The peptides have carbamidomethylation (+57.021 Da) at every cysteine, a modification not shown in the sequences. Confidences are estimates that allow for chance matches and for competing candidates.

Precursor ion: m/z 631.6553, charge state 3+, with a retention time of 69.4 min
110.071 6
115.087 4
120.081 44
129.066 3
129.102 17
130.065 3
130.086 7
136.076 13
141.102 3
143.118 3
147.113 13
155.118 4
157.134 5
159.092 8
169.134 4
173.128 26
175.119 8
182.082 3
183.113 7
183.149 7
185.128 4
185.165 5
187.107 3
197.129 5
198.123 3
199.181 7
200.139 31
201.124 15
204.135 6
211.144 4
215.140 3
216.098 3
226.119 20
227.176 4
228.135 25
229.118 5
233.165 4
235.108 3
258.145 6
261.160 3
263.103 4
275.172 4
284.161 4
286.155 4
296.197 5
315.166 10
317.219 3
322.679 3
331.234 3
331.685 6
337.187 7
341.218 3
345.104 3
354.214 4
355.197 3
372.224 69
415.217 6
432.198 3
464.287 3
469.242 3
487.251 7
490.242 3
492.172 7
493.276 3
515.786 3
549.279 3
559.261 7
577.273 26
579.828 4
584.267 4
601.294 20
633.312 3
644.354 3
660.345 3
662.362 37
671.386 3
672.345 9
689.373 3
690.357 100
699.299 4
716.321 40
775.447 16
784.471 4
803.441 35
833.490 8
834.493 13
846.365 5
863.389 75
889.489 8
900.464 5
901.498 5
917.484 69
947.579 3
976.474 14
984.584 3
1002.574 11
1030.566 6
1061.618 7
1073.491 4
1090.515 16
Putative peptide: ERGFSIINIFDNDPQK
P(correct): 99%
Modified residues: none
Theoretical neutral mass: 1891.9428 Da
Precursor mass error: +0.7 ppm
Cleavages seen: 12 of 15
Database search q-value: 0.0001
Protein match: Redox-sensing transcriptional repressor Rex (rex, A0A857DKZ6)
Protein positions: 111-126
Species: Dehalobacter restrictus
Marked peaks: {"120.081": "imm. F", "129.102": "y(1)-H2O", "130.086": "y(1)-NH3", "147.113": "y(1)", "173.128": "int(SI-CO)", "183.113": "int(SI-H2O)", "198.123": "int(PQ-CO)", "199.181": "int(II-CO)", "200.139": "int(IN-CO)", "201.124": "int(SI)", "226.119": "int(PQ)", "227.176": "int(II)", "228.135": "int(IN)", "233.165": "int(IF-CO)", "235.108": "int(FS)", "258.145": "y(2)-NH3", "261.160": "int(IF)", "263.103": "int(FD)", "275.172": "y(2)", "341.218": "int(IIN)", "345.104": "int(DND)", "354.214": "y(3)-H2O", "355.197": "y(3)-NH3", "372.224": "y(3)", "432.198": "y(7)++", "469.242": "y(4)-H2O", "487.251": "y(4)", "490.242": "b(4)", "492.172": "int(FDND)", "515.786": "b(9)++", "549.279": "a(5)", "559.261": "b(5)-H2O", "577.273": "b(5)", "584.267": "y(5)-NH3", "601.294": "y(5)", "662.362": "a(6)", "672.345": "b(6)-H2O", "690.357": "b(6)", "699.299": "y(6)-NH3", "716.321": "y(6)", "775.447": "a(7)", "803.441": "b(7)", "846.365": "y(7)-NH3", "863.389": "y(7)", "889.489": "a(8)", "900.464": "b(8)-NH3", "917.484": "b(8)", "976.474": "y(8)", "1002.574": "a(9)", "1030.566": "b(9)", "1073.491": "y(9)-NH3", "1090.515": "y(9)"}

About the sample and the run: Taxonomy: Dehalobacter restrictus. The peptides result from digestion with trypsin. Spectra were acquired by HCD fragmentation; the instrument was Orbitrap Exploris 480.